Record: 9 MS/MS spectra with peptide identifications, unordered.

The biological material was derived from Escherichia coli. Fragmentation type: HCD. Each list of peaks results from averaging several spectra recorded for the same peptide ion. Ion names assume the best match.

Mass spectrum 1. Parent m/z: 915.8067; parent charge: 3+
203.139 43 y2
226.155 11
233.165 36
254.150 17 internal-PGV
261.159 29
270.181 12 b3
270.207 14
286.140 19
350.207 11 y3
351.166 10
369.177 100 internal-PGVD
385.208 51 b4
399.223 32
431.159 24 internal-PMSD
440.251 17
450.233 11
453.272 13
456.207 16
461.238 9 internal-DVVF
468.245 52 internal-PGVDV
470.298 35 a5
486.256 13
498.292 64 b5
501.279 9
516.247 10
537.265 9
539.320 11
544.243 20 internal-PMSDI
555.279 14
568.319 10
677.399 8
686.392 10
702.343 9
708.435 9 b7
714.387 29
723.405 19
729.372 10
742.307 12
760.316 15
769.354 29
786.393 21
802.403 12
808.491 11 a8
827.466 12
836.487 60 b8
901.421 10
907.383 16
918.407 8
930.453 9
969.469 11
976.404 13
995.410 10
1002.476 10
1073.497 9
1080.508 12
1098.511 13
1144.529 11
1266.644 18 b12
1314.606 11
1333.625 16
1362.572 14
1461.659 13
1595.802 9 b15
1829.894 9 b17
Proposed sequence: GIVDLPLQPMSDISEFSPGVDVVFLA
Assignment confidence: 0.90
Chemical formula: C126H197N27O39S

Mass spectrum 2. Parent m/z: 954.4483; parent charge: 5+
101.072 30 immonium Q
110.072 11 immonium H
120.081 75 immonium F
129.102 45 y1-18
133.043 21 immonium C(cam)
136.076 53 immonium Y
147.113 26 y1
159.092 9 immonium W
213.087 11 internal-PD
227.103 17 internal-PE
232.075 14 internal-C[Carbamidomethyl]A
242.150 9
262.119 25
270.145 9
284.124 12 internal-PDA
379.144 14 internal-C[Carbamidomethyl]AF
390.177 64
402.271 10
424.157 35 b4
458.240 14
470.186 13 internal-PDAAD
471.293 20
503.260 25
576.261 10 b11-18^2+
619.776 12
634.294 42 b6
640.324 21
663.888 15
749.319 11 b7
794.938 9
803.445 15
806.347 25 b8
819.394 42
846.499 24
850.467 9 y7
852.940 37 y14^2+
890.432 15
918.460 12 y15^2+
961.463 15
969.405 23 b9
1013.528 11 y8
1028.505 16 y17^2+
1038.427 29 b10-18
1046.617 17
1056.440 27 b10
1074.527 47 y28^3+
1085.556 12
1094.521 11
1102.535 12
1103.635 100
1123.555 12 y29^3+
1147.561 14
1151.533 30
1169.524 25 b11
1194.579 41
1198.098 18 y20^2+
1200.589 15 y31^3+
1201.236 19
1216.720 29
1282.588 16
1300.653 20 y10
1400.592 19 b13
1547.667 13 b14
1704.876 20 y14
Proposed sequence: HGDNPLN[Deamidated]GYSIC[Carbamidomethyl]AFPDAADKQTPEIGYMPGHLTWYFGEELKK
Assignment confidence: 0.90
Chemical formula: C216H311N53O66S2

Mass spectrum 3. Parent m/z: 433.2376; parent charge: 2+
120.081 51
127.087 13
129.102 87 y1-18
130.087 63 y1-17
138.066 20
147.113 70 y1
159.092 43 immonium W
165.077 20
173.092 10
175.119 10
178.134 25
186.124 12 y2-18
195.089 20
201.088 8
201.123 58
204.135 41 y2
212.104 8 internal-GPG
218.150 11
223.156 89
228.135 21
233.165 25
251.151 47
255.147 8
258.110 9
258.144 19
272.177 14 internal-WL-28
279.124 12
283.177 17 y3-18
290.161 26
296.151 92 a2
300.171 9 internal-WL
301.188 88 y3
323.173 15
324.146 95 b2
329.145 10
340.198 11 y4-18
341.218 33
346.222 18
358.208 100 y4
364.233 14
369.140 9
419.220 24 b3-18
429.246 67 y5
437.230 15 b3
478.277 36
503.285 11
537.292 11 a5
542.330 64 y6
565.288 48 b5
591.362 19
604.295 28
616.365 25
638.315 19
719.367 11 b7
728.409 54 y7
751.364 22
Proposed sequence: HWLAGPGK
Assignment confidence: 0.99
Chemical formula: C41H60N12O9

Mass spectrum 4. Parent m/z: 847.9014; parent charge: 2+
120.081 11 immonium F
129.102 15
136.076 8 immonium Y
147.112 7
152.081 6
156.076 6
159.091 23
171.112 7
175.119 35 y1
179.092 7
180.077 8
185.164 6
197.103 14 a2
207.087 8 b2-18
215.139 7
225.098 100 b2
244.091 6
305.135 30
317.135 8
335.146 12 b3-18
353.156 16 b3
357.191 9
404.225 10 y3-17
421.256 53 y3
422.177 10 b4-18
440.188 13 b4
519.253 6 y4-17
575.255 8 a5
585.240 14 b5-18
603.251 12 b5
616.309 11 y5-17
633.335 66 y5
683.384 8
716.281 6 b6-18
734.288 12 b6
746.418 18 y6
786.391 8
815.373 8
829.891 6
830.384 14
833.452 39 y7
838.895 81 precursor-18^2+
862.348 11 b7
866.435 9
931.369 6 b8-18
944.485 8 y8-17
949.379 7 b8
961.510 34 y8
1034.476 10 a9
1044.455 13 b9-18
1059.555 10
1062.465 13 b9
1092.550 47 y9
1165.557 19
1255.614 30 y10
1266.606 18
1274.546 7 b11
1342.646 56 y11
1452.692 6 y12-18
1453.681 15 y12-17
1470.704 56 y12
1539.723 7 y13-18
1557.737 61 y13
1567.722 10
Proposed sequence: HSQSYMQSLPDFVR
Assignment confidence: 0.99
Chemical formula: C74H111N21O23S

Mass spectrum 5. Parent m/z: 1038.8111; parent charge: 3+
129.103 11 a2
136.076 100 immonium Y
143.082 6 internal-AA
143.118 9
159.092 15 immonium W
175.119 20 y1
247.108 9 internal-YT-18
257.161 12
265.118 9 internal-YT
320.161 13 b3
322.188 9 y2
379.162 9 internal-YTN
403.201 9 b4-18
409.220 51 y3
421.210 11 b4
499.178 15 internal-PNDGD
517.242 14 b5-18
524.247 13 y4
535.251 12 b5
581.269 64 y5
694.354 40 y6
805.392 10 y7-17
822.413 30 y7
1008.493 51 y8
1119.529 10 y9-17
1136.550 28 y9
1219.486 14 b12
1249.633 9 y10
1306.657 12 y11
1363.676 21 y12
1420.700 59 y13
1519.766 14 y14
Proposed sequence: GVYTNPNDGDEGYAAAVGGGLQWQIGDSFR
Assignment confidence: 0.99
Chemical formula: C136H196N38O47

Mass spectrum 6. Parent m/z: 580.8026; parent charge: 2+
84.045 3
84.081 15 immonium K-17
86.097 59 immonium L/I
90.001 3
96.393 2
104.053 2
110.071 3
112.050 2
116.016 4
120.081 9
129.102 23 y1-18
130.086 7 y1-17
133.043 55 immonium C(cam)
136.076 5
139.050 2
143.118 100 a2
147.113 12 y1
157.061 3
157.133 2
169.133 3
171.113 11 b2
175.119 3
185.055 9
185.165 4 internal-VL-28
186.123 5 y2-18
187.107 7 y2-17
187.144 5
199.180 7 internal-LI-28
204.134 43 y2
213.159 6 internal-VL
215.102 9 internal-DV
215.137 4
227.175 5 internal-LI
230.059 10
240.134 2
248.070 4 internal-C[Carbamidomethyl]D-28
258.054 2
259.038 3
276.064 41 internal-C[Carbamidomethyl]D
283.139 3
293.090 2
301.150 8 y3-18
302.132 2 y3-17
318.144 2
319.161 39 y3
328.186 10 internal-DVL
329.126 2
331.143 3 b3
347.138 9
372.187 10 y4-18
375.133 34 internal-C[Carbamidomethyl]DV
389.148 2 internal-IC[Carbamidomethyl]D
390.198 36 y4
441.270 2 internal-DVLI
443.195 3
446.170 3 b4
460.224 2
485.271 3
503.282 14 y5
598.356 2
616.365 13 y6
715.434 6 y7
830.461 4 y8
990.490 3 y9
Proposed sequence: GIC[Carbamidomethyl]DVLIAN[Deamidated]GK
Assignment confidence: 0.99
Chemical formula: C49H85N13O17S

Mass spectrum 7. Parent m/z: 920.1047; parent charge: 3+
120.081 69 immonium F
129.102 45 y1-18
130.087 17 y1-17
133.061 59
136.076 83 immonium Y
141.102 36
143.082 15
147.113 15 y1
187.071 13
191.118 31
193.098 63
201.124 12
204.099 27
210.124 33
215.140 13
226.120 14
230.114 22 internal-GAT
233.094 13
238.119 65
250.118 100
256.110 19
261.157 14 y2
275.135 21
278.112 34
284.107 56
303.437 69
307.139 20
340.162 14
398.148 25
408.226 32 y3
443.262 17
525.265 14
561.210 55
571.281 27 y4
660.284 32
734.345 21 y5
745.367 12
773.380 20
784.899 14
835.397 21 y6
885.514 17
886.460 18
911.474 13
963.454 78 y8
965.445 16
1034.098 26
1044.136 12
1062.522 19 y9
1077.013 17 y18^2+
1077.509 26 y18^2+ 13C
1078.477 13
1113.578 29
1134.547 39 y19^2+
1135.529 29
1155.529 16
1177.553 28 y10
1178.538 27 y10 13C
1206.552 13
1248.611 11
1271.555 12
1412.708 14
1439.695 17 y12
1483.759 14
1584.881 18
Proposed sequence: GRNYDDEDILKYVDVGATYYFNK
Assignment confidence: 0.99
Chemical formula: C125H180N30O41

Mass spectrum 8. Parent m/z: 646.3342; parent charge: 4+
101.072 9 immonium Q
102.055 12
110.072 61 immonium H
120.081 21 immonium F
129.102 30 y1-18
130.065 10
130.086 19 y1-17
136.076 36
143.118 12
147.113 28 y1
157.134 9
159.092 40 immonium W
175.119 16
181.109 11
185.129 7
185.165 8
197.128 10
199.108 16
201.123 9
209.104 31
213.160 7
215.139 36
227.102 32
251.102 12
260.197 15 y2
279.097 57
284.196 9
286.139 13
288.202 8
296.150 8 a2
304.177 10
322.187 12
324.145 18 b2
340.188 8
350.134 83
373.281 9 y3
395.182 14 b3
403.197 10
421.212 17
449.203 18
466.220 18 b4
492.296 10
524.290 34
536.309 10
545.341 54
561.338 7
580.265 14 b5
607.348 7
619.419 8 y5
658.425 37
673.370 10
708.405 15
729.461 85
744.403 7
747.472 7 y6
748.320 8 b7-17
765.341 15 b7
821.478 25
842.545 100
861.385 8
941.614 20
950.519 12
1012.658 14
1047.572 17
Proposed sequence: HWAANQGWDLN[Deamidated]KDGQIQFVLLK
Assignment confidence: 0.90
Chemical formula: C119H176N32O33

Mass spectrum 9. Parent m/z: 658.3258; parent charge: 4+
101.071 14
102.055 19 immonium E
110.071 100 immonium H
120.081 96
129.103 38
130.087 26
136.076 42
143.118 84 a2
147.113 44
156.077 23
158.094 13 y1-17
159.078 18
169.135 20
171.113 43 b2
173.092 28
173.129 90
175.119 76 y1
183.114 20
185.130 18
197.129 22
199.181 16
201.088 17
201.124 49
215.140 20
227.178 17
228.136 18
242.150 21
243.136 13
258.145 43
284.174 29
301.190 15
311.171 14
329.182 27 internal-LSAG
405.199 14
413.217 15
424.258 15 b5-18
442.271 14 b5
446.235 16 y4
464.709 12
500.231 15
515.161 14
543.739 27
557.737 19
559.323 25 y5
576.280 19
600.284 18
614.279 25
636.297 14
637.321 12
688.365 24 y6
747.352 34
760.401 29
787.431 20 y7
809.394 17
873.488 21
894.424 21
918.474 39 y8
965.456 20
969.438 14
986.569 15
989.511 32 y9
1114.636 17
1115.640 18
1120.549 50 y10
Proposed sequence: GLLSAGGVHSHEDHIMAMVELAAER
Assignment confidence: 0.90
Chemical formula: C111H180N34O36S2